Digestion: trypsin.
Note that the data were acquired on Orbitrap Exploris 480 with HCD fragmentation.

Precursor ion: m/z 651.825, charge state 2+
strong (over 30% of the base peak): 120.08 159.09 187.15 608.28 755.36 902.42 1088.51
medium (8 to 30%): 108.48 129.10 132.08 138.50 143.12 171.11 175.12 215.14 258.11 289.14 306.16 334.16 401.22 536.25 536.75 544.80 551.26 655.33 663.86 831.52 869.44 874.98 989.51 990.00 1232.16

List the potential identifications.
TIWFFGGSTMR (confidence 99%)

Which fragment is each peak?
120.08 = F immonium, 159.09 = W immonium, 175.12 = y(1), 187.15 = a(2), 215.14 = b(2), 289.14 = y(2)-17, 306.16 = y(2), 334.16 = WF internal, 401.22 = b(3), 536.25 = y(9)-17(2+), 551.26 = y(5), 608.28 = y(6), 755.36 = y(7), 902.42 = y(8), 1088.51 = y(9)